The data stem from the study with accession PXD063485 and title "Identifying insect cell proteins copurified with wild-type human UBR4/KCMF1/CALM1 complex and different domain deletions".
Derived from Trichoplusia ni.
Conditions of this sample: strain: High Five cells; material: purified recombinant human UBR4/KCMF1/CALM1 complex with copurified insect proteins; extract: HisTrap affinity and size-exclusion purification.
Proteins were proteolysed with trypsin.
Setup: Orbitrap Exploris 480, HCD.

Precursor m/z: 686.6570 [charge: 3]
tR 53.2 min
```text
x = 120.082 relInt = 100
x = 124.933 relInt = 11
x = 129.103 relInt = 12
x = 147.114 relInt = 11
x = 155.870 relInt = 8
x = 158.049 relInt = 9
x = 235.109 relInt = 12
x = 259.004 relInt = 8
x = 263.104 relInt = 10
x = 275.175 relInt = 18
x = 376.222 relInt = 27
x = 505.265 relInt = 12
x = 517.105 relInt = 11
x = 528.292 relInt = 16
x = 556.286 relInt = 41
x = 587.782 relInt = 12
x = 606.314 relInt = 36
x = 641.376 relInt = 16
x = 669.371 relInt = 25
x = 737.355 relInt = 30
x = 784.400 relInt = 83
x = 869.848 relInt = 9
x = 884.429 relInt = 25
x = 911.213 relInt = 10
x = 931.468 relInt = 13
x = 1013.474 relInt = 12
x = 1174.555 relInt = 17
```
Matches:
* NRDGLIDFNEFMTETQK, high, 99%
Modified residues: none
Molecular formula: C88H136N24O31S
Precursor mass error: -1.6 ppm
Share of listed intensity explained: 89%
Bonds covered: 12 of 16
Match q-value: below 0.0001
Protein match: Nucleobindin-2 isoform X1 (LOC113493950, A0A7E5VHL9)
Position in protein: 296-312
Species: Trichoplusia ni
Stretches of unproven order: N1-L5
Assignments: y1 147.114, y2 275.175, y3 376.222, y4 505.265, y5 606.314, y6 737.355, y7 884.429, y8 1013.474, b5 556.286, b6 669.371, b7 784.400, b8 931.468, b10 1174.555, b10²⁺ 587.782, y1-H2O 129.103, a5 528.292, a6 641.376, int(DF-CO) 235.109, int(DF) 263.104, imm(F) 120.082